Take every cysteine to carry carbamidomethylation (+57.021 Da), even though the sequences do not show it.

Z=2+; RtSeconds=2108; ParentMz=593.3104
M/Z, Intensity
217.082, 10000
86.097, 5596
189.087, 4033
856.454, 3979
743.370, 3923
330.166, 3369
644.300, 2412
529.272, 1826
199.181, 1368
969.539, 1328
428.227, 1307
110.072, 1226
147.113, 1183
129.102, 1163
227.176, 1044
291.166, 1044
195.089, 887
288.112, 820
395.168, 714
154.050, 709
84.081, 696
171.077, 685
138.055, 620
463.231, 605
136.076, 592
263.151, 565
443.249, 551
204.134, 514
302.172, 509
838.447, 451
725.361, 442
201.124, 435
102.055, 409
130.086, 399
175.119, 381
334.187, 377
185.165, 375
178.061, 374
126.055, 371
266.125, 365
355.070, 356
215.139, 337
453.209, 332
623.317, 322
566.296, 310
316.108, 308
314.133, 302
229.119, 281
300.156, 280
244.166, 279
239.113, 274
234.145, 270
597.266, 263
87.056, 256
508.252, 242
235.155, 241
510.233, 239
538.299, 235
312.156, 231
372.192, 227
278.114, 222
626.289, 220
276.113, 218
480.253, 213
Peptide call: SEILVDTHGSK
Reliability: secure
Modified residues: none | Molecular formula: C50H84N14O19 | Calculated monoisotopic mass: 1184.6037 Da | Error: +2.1 ppm | From protein: 3-hydroxyisobutyryl-CoA hydrolase, mitochondrial (hach-1, Q19278) | Location: 34-44 | Residues whose order the peaks leave open: S1-E2
Peaks accounted for: 84.081 Imm-K-NH3; 86.097 Imm-L/I; 102.055 Imm-E; 110.072 Imm-H; 129.102 y1-H2O; 130.086 y1-NH3; 147.113 y1; 189.087 a2; 195.089 int HG; 199.181 int IL-CO; 217.082 b2; 227.176 int IL; 234.145 y2; 239.113 int TH; 291.166 y3; 302.172 a3; 312.156 b3-H2O; 330.166 b3; 372.192 y7++; 428.227 y4; 443.249 b4; 453.209 int VDTH; 529.272 y5; 626.289 y6-H2O; 644.300 y6; 725.361 y7-H2O; 743.370 y7; 838.447 y8-H2O; 856.454 y8; 969.539 y9

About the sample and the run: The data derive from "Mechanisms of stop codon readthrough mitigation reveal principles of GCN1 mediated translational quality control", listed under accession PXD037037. Species listed for the study: Caenorhabditis elegans and Homo sapiens. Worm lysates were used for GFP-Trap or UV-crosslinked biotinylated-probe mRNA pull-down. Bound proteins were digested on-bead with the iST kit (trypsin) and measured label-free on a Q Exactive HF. Digestion protease: trypsin. Instrument: Q Exactive HF (fragmentation by HCD).